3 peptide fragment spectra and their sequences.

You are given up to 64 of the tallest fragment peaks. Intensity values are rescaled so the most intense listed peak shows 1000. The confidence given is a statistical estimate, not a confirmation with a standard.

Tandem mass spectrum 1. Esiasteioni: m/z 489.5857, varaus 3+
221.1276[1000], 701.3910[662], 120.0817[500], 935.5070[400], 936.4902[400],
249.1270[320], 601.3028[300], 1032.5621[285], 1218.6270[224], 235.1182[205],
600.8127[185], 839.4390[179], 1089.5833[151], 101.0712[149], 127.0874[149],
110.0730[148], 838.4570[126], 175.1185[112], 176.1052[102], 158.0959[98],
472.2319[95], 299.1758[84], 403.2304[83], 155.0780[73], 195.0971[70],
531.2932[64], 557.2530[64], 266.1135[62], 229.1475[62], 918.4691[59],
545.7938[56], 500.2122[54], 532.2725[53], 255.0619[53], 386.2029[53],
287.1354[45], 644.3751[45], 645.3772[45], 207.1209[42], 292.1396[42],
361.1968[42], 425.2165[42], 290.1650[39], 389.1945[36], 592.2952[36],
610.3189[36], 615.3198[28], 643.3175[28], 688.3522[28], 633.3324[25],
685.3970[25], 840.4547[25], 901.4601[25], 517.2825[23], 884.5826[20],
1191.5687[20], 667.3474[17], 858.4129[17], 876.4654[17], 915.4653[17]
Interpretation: TFQ(+0.98)GPPHGIQVER
Probability: 90%
Modified residues: deamidation on Q3
Formula: C65H99N19O20
Calculated mass: 1465.7314 Da
Residues whose order the peaks leave open: T1-F2, V11-E12
Assignments: 101.0712 is Imm-Q, 110.0730 is Imm-H, 120.0817 is Imm-F, 175.1185 is y1, 221.1276 is a2, 235.1182 is internal-PH, 249.1270 is b2, 287.1354 is y2-NH3, 292.1396 is internal-PHG, 386.2029 is y3-NH3, 389.1945 is internal-GPPH, 403.2304 is y3, 531.2932 is y4, 600.8127 is y11-H2O 2+, 601.3028 is y11-NH3 2+, 644.3751 is y5, 701.3910 is y6, 838.4570 is y7, 918.4691 is y8-NH3, 935.5070 is y8, 1032.5621 is y9, 1089.5833 is y10, 1218.6270 is y11

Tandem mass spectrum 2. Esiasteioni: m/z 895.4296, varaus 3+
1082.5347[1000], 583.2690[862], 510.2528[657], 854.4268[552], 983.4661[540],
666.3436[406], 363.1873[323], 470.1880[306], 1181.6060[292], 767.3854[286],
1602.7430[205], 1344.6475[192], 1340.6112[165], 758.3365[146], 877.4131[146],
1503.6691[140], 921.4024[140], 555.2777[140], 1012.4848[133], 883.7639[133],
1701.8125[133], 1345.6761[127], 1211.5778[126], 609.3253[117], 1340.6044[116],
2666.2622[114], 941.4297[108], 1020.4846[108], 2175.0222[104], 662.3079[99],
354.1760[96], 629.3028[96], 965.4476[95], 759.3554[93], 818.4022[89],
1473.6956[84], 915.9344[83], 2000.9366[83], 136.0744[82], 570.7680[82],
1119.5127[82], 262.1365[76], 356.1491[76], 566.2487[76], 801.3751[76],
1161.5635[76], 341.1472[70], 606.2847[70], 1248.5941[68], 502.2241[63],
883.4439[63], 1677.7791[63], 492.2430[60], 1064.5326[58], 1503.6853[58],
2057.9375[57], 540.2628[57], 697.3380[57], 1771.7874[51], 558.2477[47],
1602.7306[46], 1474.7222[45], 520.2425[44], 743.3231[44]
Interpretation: NPEEIPW(+3.99)AAAGAEYVVESTGVFTDK
Probability: 85%
Modified residues: oxidation to kynurenine on W7
Formula: C120H178N28O42
Calculated mass: 2683.2653 Da
Residues whose order the peaks leave open: N1-E3, P6-A8, G11-A12, D24-K25
Assignments: 136.0744 is Imm-Y, 262.1365 is y2, 341.1472 is b3, 363.1873 is y3, 470.1880 is b4, 492.2430 is y9 2+, 510.2528 is y4, 555.2777 is a5, 566.2487 is b5-NH3, 583.2690 is b5, 609.3253 is y5, 662.3079 is b6-H2O, 666.3436 is y6, 767.3854 is y7, 801.3751 is y15 2+, 854.4268 is y8, 941.4297 is b8, 965.4476 is y9-H2O, 983.4661 is y9, 1012.4848 is b9, 1064.5326 is y10-H2O, 1082.5347 is y10, 1181.6060 is y11, 1211.5778 is b12, 1340.6112 is b13, 1344.6475 is y12, 1473.6956 is y13, 1503.6691 is b14, 1602.7430 is b15, 1701.8125 is b16, 2000.9366 is b19-H2O, 2057.9375 is b20-H2O, 2175.0222 is b21

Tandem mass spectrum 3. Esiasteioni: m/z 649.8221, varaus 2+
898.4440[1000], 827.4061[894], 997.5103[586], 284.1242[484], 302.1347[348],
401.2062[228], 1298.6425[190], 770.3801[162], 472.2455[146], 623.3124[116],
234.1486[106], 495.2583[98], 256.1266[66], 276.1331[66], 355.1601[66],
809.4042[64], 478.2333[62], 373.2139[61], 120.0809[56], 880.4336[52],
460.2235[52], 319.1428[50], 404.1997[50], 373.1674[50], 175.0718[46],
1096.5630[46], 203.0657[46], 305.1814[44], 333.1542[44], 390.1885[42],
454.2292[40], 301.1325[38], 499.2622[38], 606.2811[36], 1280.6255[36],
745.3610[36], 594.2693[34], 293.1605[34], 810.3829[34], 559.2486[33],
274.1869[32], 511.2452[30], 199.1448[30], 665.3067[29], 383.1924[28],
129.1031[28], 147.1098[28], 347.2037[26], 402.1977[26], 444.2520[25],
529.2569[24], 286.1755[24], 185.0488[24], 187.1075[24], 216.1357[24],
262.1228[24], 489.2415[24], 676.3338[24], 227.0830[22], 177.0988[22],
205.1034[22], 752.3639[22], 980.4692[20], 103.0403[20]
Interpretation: DSVVAGFQW(+3.99)ASK
Probability: 90%
Modified residues: oxidation to kynurenine on W9
Formula: C58H87N15O19
Calculated mass: 1297.6303 Da
Residues whose order the peaks leave open: D1-S2, S11-K12
Assignments: 120.0809 is Imm-F, 129.1031 is y1-H2O, 175.0718 is a2, 187.1075 is internal-SV, 199.1448 is internal-VV, 203.0657 is b2, 216.1357 is y2-H2O, 234.1486 is y2, 276.1331 is internal-FQ, 284.1242 is b3-H2O, 286.1755 is internal-SVV, 302.1347 is b3, 305.1814 is y3, 319.1428 is internal-QW(+3.99), 333.1542 is internal-GFQ, 383.1924 is b4-H2O, 401.2062 is b4, 454.2292 is b5-H2O, 472.2455 is b5, 478.2333 is y4-NH3, 495.2583 is y4, 499.2622 is y9 2+, 511.2452 is b6-H2O, 529.2569 is b6, 606.2811 is y5-NH3, 623.3124 is y5, 676.3338 is b7, 752.3639 is y6-H2O, 770.3801 is y6, 809.4042 is y7-H2O, 810.3829 is y7-NH3, 827.4061 is y7, 880.4336 is y8-H2O, 898.4440 is y8, 980.4692 is y9-NH3, 997.5103 is y9, 1096.5630 is y10, 1298.6425 is precursor

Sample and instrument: The protein sample was treated with trypsin for digestion. The data come from TripleTOF 5600.